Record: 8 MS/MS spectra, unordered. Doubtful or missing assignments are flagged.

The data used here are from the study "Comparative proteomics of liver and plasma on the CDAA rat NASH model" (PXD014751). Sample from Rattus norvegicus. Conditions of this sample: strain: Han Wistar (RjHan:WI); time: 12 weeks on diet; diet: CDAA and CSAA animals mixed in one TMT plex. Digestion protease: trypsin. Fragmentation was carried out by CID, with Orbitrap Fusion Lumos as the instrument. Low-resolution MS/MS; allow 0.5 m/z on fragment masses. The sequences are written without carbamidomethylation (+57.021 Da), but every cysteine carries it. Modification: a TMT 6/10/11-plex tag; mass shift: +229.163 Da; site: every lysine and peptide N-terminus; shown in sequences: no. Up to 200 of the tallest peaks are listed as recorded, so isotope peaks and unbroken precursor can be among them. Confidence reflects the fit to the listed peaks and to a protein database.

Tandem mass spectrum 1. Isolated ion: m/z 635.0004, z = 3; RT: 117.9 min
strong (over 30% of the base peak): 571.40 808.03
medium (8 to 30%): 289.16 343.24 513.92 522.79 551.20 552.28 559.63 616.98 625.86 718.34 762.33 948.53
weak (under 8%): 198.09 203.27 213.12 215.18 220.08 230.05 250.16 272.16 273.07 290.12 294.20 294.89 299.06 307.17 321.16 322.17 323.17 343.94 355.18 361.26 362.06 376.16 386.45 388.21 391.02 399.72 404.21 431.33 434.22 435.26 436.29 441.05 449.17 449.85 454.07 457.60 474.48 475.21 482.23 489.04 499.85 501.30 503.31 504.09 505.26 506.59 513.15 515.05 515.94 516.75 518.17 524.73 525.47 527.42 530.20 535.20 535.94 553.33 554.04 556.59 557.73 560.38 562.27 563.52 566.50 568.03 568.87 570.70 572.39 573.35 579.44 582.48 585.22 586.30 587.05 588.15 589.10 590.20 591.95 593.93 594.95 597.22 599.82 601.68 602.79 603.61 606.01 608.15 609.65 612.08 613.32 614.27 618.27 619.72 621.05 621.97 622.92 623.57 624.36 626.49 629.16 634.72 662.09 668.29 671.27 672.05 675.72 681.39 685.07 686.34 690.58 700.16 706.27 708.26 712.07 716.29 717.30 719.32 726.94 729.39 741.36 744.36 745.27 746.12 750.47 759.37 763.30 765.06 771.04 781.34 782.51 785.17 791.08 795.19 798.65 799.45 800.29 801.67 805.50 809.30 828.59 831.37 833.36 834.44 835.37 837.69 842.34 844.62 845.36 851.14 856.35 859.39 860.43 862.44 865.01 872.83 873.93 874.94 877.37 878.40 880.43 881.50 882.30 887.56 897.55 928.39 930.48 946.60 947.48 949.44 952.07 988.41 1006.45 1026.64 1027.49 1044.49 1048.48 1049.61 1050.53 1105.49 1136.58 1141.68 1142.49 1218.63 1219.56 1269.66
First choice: IRADIVEN(+0.98)QVMDNR (99%)
Chemical formula: C76[13C]4H136N23[15N]O27S
Theoretical neutral mass: 1901.9832 Da
Identified fragments:
808.03  b12^2
571.40  b8^2
762.33  y6
289.16  y2
343.24  b1
513.92  b7^2
685.07  b10^2
877.37  y7
272.16  y2-17
1218.63  y10
399.72  b5^2
750.47  b11^2
763.30  y6 13C
535.20  y4
865.01  b13^2
744.36  y6-18
1026.64  b7
859.39  y7-18
897.55  b6
878.40  y7 13C
1219.56  y10 13C
860.43  y7-18 13C
1027.49  b7 13C

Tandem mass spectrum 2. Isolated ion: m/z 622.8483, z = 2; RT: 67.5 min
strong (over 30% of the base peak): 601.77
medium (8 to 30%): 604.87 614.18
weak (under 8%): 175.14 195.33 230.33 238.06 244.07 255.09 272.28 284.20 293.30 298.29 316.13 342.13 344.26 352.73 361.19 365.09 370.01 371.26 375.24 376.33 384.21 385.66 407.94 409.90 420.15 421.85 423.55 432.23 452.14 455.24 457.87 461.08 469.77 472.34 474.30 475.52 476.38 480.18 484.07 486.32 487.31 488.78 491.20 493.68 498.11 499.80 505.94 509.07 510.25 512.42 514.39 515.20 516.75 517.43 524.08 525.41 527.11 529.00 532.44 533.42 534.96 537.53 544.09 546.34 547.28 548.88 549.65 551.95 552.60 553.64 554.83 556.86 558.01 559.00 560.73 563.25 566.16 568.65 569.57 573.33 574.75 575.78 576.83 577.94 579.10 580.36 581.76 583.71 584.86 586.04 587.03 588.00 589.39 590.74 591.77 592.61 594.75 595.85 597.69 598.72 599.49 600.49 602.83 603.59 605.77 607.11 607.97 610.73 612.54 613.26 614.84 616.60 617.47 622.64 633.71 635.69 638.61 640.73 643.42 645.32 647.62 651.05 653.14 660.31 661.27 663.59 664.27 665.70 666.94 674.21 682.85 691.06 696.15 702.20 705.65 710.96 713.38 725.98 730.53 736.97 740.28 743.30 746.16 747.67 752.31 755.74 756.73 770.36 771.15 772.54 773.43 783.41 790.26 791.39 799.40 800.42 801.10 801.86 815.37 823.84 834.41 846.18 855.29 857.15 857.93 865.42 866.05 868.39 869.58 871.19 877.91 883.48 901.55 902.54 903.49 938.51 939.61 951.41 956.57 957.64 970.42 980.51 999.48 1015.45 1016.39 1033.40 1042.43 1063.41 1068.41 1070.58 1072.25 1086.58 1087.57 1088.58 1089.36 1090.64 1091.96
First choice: NQLQSGVNR (90%)
Chemical formula: C48[13C]4H90N17[15N]O17
Theoretical neutral mass: 1243.6836 Da
Cleavage: one end was not made by the enzyme
Identified fragments:
614.18  precursor-18^2
532.44  y5
1070.58  b8
713.38  b4
956.57  b7
344.26  b1
533.42  y5 13C
957.64  b7 13C

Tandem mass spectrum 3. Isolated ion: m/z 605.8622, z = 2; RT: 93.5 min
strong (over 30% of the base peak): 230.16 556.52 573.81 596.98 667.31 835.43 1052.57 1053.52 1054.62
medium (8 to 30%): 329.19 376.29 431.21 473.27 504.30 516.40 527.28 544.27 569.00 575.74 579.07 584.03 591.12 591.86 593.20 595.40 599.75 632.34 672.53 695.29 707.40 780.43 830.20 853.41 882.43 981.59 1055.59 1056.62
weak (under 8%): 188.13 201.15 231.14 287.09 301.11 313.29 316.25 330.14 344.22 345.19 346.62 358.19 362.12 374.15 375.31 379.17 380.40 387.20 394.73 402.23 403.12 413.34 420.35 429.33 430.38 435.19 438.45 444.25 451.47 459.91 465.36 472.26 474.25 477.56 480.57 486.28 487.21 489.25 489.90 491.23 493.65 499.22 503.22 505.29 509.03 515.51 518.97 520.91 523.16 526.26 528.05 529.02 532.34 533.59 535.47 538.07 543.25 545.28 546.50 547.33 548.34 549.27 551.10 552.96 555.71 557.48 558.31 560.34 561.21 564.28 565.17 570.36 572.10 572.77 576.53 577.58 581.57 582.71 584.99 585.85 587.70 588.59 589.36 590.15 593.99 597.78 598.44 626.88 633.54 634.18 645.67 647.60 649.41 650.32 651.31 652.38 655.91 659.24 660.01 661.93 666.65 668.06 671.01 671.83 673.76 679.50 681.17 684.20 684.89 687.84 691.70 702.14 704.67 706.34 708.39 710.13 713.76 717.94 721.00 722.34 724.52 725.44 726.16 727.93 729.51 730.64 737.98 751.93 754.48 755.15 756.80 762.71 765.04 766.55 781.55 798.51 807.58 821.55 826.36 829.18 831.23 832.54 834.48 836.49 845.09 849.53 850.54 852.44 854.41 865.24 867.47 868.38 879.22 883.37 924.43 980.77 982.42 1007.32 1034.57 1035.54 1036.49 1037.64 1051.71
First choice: GGSIYQK (99%)
Chemical formula: C49[13C]8H93N11[15N]2O15
Theoretical neutral mass: 1209.7123 Da
Cleavage: one end was not made by the enzyme
Identified fragments:
596.98  precursor-18^2
667.31  y3
835.43  b6
376.29  y1
544.27  b4
707.40  b5
431.21  b3
504.30  y2
780.43  y4
867.47  y5
287.09  b1
836.49  b6 13C
526.26  b4-18
781.55  y4 13C
358.19  y1-18
505.29  y2 13C
486.28  y2-18
545.28  b4 13C
316.25  a2
708.39  b5 13C
868.38  y5 13C

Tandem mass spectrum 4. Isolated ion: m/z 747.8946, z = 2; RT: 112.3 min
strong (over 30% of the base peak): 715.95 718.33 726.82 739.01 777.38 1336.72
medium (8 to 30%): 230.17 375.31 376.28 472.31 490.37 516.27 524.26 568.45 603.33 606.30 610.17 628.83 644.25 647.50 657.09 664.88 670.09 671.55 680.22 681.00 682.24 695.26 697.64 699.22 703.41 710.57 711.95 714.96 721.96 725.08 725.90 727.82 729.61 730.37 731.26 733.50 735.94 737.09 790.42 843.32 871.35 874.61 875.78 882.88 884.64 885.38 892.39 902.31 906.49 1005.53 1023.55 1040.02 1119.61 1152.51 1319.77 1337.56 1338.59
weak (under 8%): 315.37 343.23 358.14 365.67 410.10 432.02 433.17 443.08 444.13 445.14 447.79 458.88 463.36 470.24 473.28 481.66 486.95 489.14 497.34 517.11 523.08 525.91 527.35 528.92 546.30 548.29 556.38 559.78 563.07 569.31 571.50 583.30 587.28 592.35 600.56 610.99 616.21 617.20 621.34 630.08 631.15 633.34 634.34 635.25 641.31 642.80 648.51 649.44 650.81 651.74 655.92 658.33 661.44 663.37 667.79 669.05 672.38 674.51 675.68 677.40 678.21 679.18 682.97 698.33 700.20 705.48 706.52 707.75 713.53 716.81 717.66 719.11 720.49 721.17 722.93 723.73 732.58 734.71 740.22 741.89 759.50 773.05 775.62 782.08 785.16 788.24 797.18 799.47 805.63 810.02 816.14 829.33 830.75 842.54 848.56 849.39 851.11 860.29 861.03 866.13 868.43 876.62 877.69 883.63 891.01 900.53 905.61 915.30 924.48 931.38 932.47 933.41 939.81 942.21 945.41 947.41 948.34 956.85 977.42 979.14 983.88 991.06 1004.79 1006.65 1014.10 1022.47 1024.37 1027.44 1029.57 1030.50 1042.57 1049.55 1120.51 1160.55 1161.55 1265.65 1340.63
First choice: IEMDGTENK (99%)
Chemical formula: C57[13C]8H109N13[15N]2O22S
Theoretical neutral mass: 1493.7801 Da
Cleavage: one end was not made by the enzyme
Identified fragments:
739.01  precursor-18^2
718.33  b4
777.38  y5
1119.61  b8
1152.51  y8
376.28  y1
472.31  b2
1023.55  y7
1005.53  b7
490.37  y2
892.39  y6
603.33  b3
703.41  y4-17
1120.51  b8 13C
343.23  b1
720.49  y4
1024.37  y7 13C
1006.65  b7 13C

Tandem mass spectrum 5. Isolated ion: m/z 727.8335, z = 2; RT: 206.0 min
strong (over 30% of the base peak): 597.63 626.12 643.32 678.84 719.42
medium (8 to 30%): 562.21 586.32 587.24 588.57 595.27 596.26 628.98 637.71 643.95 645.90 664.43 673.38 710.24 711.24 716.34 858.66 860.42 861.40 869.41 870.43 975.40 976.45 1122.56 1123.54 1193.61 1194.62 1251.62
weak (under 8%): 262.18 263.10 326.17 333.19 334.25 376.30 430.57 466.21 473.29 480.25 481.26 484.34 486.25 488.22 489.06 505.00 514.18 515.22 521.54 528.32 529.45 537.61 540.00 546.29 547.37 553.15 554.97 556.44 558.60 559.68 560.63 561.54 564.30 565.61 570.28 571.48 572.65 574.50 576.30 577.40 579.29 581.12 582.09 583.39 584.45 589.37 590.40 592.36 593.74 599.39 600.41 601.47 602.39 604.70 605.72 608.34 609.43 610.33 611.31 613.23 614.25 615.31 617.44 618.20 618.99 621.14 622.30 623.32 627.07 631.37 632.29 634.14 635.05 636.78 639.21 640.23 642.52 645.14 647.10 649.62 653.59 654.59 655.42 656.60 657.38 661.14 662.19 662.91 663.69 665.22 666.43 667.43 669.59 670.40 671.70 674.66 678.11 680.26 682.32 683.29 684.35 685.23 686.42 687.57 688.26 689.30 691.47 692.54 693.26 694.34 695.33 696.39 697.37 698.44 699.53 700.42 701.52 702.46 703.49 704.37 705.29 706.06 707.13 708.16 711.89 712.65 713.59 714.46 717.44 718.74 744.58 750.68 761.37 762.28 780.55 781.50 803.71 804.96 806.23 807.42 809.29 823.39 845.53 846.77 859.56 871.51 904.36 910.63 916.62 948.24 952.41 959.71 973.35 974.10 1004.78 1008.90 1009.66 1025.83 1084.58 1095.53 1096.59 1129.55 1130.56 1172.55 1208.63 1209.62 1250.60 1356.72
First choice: SDAEEVDFAGW (75%); other (25%)
Identified fragments:
860.42  b6
595.27  y5
1122.56  b8
1193.61  b9
975.40  b7
262.18  y2
1250.60  b10
333.19  y3
480.25  y4
761.37  b5
632.29  b4
823.39  y7
762.28  b5 13C

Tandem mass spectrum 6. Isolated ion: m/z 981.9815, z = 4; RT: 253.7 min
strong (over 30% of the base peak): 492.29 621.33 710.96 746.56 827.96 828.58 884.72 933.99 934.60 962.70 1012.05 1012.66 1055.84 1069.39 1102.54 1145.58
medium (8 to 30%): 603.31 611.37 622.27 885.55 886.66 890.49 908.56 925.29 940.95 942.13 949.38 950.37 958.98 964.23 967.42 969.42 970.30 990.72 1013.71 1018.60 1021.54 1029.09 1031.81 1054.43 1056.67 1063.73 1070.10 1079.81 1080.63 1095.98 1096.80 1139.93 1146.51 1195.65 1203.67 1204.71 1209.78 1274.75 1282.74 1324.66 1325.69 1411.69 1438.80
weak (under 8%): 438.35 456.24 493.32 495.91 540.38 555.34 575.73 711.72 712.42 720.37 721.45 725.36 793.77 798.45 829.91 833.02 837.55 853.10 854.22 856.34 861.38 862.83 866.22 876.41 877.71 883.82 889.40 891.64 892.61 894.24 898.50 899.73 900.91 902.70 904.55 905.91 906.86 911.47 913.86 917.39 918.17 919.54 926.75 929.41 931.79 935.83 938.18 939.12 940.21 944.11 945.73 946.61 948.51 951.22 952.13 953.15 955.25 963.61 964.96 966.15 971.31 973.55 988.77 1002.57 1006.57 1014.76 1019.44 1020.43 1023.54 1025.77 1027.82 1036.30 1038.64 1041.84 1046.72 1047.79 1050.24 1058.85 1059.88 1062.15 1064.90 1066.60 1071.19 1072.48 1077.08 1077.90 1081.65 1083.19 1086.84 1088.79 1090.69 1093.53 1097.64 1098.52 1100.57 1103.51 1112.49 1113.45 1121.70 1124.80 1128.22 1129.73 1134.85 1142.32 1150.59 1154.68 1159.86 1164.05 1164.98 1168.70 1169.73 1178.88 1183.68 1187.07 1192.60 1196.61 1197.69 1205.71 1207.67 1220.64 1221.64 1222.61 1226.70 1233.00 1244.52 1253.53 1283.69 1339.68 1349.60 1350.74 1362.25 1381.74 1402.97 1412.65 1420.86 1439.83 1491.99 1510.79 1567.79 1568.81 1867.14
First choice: ALCGFTEAAAQAAYLVGVSDPNSQAGQQGLVEPTQF (90%)
Chemical formula: C169[13C]4H267N44[15N]O57S
Theoretical neutral mass: 3923.9203 Da
Cleavage: one end was not made by the enzyme
Identified fragments:
1055.84  b19^2
933.99  b16^2
746.56  b13^2
962.70  b17^2
492.29  y4
621.33  y5
827.96  b14^2
1012.05  b18^2
710.96  b12^2
890.49  y8
1203.67  y11
1209.78  b22-18^2
1018.60  y9
622.27  y5 13C
603.31  y5-18 or a4
1204.71  y11 13C
1274.75  y12
611.37  b10^2
720.37  y6
891.64  y8 13C
493.32  y4 13C
1221.64  b10
1150.59  b9
1420.86  b12
1019.44  y9 13C
1867.14  b16
1222.61  b10 13C

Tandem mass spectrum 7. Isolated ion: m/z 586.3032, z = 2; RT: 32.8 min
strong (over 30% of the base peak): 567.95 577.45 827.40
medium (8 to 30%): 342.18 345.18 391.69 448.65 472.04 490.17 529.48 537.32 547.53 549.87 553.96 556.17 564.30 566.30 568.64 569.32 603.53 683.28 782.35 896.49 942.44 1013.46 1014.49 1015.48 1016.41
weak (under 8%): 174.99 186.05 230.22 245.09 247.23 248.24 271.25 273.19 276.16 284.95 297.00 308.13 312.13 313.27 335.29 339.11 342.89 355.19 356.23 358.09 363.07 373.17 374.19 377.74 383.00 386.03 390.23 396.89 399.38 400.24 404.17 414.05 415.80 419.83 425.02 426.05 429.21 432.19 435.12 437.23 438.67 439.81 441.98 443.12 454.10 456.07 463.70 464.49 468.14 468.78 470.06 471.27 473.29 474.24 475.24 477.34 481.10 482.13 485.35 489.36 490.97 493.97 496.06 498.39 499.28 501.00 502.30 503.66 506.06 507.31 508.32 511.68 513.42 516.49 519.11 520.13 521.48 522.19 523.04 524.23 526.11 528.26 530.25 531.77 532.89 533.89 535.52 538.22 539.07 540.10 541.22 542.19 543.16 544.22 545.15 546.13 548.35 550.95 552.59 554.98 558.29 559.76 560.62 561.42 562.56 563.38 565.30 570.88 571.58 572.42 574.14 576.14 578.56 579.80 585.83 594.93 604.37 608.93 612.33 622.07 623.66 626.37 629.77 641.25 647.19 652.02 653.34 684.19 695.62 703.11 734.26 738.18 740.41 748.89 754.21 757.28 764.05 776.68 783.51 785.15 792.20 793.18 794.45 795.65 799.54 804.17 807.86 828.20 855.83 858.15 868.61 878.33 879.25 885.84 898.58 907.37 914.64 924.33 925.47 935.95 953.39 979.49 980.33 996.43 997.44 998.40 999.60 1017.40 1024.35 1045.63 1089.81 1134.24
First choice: DSHNVNTR (99%)
Chemical formula: C44[13C]4H79N16[15N]O17
Theoretical neutral mass: 1170.5944 Da
Cleavage: one end was not made by the enzyme
Identified fragments:
577.45  precursor-18^2
827.40  y7
345.18  b1
782.35  b5
569.32  b3
683.28  b4
342.18  b4^2
896.49  b6
391.69  b5^2
541.22  a3
997.44  b7
740.41  y6
432.19  b2
979.49  b7-18
471.27  y4-18
404.17  a2
489.36  y4
390.23  y3
276.16  y2
373.17  y3-17
783.51  b5 13C
684.19  b4 13C
980.33  b7-18 13C
998.40  b7 13C

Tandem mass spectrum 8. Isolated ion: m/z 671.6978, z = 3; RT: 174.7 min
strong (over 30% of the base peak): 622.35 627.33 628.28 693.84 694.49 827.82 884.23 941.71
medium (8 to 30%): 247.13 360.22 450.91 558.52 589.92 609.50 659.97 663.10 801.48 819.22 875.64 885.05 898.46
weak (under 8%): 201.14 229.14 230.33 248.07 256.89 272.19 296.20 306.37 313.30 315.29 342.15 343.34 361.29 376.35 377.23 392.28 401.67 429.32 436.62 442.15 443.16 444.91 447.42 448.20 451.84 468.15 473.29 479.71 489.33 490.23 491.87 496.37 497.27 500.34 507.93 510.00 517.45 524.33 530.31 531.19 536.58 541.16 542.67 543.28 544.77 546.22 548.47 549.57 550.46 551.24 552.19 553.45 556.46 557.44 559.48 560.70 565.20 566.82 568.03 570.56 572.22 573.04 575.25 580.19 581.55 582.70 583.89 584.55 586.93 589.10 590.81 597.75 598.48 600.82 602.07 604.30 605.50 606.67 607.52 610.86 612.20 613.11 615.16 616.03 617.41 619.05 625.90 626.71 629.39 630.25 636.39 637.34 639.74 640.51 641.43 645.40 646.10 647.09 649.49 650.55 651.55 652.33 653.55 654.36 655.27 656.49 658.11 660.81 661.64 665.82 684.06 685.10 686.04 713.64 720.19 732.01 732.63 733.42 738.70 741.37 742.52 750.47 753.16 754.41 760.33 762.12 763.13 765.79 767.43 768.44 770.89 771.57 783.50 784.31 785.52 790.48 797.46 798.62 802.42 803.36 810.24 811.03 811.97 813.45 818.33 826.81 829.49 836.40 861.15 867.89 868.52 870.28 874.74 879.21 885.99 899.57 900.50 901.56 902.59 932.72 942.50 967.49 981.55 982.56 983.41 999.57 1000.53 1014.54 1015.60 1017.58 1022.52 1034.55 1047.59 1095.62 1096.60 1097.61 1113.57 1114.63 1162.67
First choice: QATVGDVNTDRPGLLDL (99%)
Chemical formula: C83[13C]4H146N23[15N]O30
Theoretical neutral mass: 2012.0741 Da
Cleavage: one end was not made by the enzyme
Identified fragments:
884.23  b15^2
827.82  b14^2
693.84  b11^2
941.71  b16^2
627.33  y6
558.52  b9^2
450.91  b7^2
801.48  b6
247.13  y2
360.22  y3
898.46  y8
900.50  b7
783.50  y7
557.44  y10^2
1113.57  y10
999.57  y9
1095.62  y10-18
899.57  y8 13C
802.42  b6 13C
901.56  b7 13C
784.31  y7 13C
770.89  b13^2
500.34  y9^2
1014.54  b8
229.14  y2-18
1000.53  y9 13C
1114.63  y10 13C
1015.60  b8 13C
361.29  y3 13C